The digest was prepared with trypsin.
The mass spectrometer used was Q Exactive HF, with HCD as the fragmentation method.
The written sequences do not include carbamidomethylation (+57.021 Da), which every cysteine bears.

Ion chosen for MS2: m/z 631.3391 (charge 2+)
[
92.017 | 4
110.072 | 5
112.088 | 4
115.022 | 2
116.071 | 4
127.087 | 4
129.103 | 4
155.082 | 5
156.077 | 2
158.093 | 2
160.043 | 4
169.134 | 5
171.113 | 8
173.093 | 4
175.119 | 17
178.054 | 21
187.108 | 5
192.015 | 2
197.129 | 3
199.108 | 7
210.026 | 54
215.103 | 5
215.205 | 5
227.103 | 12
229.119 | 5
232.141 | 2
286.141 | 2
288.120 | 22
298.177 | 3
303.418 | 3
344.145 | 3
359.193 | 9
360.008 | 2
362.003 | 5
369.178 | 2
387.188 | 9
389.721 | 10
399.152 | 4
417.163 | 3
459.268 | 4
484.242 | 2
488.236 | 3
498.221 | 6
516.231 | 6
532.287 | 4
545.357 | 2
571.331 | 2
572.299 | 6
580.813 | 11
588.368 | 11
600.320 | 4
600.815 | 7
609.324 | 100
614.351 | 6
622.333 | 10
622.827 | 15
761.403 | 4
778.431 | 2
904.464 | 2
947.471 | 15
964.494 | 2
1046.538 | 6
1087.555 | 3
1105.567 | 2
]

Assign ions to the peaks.
175.119 -> y1+; 232.141 -> y2+; 459.268 -> y4+; 778.431 -> y6+; 389.721 -> y6++; 964.494 -> y8+; 532.287 -> y9++; 580.813 -> y10++; 199.108 -> b2+; 298.177 -> b3+; 484.242 -> b5+; 1087.555 -> b10+; 158.093 -> y1-NH3+; 761.403 -> y6-NH3+; 947.471 -> y8-NH3+; 1046.538 -> y9-NH3+; 572.299 -> y10-NH3++; 171.113 -> a2+; 622.333 -> precursor-H2O++; 622.827 -> precursor-NH3++; 286.141 -> internal VGE; 112.088 -> imm R-NH3

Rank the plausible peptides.
1. TPVGEYRVQGR: 99%